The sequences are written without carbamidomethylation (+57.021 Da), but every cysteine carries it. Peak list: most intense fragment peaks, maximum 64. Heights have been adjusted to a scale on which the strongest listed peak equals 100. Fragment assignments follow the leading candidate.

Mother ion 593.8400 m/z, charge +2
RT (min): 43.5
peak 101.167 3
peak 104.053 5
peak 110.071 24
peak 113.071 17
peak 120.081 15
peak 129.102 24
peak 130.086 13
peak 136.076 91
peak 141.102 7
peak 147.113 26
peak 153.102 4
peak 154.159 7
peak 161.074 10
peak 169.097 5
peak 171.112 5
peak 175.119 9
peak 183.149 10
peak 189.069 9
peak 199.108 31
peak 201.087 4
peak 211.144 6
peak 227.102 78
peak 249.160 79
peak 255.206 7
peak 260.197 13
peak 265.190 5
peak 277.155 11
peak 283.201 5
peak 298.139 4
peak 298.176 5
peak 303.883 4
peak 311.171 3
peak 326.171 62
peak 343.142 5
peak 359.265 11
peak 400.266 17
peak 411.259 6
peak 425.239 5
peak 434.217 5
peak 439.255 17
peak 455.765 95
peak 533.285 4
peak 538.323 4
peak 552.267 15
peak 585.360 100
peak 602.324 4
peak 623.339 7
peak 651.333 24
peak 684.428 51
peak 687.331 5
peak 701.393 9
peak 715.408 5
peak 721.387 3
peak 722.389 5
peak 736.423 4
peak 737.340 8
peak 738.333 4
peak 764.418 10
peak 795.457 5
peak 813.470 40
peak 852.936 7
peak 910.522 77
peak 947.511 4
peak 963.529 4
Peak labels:
- y1-H2O, 129.10
- y1-NH3, 130.09
- imm. Y, 136.08
- y1, 147.11
- internal-PE-CO, 199.11
- internal-PE, 227.10
- a2, 249.16
- y2, 260.20
- b2, 277.16
- internal-PEV, 326.17
- y3, 359.27
- internal-VPEV, 425.24
- internal-PEVL, 439.26
- y8++, 455.77
- internal-PEVPE, 552.27
- y5, 585.36
- b5, 602.32
- internal-PEVPEV, 651.33
- y6, 684.43
- y7-H2O, 795.46
- y7, 813.47
- y8, 910.52
Interpretation: LYPEVPEVLK
Reliability: 99%
Mods: none
Formula: C57H91N11O16
Backbone bonds with an ion: 7 of 9
Precursor neutral mass: 1185.665 Da
Order not fixed by the main ion series: L1-Y2, P6-E7

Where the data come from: The sample under study is from Homo sapiens. Experimental condition: material: right atrium biopsy; clinical group: mitral valve regurgitation; fraction: 6. The peptides come from proteins digested with trypsin. Instrument used: Q Exactive. Fragmentation used: HCD.